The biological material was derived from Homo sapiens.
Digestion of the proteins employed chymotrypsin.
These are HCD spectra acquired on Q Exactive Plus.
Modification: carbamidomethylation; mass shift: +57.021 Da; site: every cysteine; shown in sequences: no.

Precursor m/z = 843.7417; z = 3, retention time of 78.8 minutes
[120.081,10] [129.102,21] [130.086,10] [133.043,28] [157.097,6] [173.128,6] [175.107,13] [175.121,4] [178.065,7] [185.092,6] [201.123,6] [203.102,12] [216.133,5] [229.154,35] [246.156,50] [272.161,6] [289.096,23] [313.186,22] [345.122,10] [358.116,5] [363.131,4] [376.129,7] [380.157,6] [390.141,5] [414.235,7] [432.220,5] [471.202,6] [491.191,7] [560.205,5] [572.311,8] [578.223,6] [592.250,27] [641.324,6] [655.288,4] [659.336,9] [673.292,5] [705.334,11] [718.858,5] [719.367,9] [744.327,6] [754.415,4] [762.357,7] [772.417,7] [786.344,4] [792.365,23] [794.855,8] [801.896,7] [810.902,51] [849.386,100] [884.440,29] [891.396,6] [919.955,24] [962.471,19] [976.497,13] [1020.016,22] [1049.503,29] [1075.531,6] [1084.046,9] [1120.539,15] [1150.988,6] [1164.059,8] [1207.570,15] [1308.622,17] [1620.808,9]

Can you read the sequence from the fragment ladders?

Taking the precursor at m/z 843.7417 with its charge of 3+, we get a neutral mass of 2528.203 Da.

The y-ion series, read from the C-terminus, with a start of 19.018 (water plus a proton):
y1 175.121: +156.103 = R
y2 246.156: +71.035 = A
y ion 432.220: +186.064 = a gap, perhaps W, or A + D, or E + G
y ion 592.250: +160.030 = C(+57.02)
y ion 705.334: +113.084 = L/I
y ion 792.365: +87.031 = S
y ion 849.386: +57.021 = G
y ion 962.471: +113.085 = L/I
y ion 1049.503: +87.032 = S
y ion 1120.539: +71.036 = A
y ion 1207.570: +87.031 = S
y ion 1308.622: +101.052 = T
y ion 1620.808: +312.186 = a gap consistent with R + R
Mass difference, last y ion to MH+: 908.40 = a stretch of undetermined residues

Beginning at a proton (1.007), read the b ions from the N-terminus:
b2 203.102: +202.095 = a gap, perhaps A + M, or T + T
b3 363.131: +160.029 = C(+57.02)
b4 491.191: +128.060 = Q
b5 578.223: +87.032 = S

Given the precursor mass, the b ion at 578.223 and the y ion at 1620.808 break bonds that are 331.19 apart: a stretch of undetermined residues

From these steps alone: <gap 202.095>CQS<gap 331.19><gap 312.186>TSASLGSLC<gap 186.064>AR. I and L are not distinguished.

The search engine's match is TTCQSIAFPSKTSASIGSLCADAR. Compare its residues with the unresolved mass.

202.095 = TT (calculated 202.095)
331.19 = IAF (calculated 331.190)
312.186 = PSK (calculated 312.180)
186.064 = AD (calculated 186.064)
Calculated mass 2528.200 Da; observed 2528.203 Da.

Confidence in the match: 0.99
Peaks accounted for: 175.121 y1; 246.156 y2; 432.220 y4; 592.250 y5; 705.334 y6; 792.365 y7; 849.386 y8; 962.471 y9; 1049.503 y10; 1120.539 y11; 1207.570 y12; 1308.622 y13; 718.858 y14++; 1620.808 y16; 810.902 y16++; 884.440 y17++; 919.955 y18++; 976.497 y19++; 1020.016 y20++; 1084.046 y21++; 1164.059 y22++; 203.102 b2; 363.131 b3; 491.191 b4; 578.223 b5; 801.896 y16-H2O++; 1075.531 y21-NH3++; 185.092 b2-H2O; 345.122 b3-H2O; 673.292 b6-H2O; 744.327 b7-H2O; 891.396 b8-H2O; 175.107 a2; 173.128 internal SI-CO; 201.123 internal SI; 216.133 internal SK; 272.161 internal SIA; 289.096 internal CQ; 313.186 internal PSK; 358.116 internal CQS-H2O; 376.129 internal CQS; 390.141 internal TCQ; 414.235 internal PSKT; 120.081 imm. F; 133.043 imm. C(cam)